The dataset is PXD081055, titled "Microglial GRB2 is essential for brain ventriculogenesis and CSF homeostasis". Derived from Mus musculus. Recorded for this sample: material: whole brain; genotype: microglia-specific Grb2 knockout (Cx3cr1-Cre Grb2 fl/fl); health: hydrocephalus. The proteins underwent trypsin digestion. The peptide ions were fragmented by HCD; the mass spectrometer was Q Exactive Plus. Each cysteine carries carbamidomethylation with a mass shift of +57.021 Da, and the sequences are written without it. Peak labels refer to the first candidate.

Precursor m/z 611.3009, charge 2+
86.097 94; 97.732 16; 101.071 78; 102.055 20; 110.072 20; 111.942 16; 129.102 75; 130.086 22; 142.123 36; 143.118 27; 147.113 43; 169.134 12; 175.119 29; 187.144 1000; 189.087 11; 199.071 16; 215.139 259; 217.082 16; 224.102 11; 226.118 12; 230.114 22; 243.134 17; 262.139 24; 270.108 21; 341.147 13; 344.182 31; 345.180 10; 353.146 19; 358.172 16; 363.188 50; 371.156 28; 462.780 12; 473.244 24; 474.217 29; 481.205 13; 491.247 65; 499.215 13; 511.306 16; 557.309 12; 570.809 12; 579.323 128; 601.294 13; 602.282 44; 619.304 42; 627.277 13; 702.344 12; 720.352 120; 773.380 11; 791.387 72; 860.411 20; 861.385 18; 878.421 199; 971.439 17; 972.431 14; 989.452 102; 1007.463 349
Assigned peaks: y1 +K at 147.113 | y2 +D at 262.139 | y3 +T at 363.188 | y4 +Q at 491.247 | y5 +Q at 619.304 | y6 +T at 720.352 | y7 +A at 791.387 | y8 +S at 878.421 | y9 +E at 1007.463 | b2 +TI at 215.139 | b3 +E at 344.182 | y1-H2O at 129.102 | y1-NH3 at 130.086 | y3-H2O at 345.180 | y4-NH3 at 474.217 | y5-H2O at 601.294 | y5-NH3 at 602.282 | y6-H2O at 702.344 | y7-H2O at 773.380 | y8-H2O at 860.411 | y9-H2O at 989.452 | a2 at 187.144 | internal ES-CO at 189.087 | internal ES-H2O at 199.071 | internal ES at 217.082 | internal TQ at 230.114 | internal IE at 243.134 | internal TQQ at 358.172 | L/I immonium at 86.097 | Q immonium at 101.071 | E immonium at 102.055
Putative peptide: TIESATQQTDK (secure)
Modifications: none
Formula: C49H84N14O22
Error: -1.0 ppm
Matched intensity: 84%
Bonds covered: 9 of 10
Neutral mass: 1220.587 Da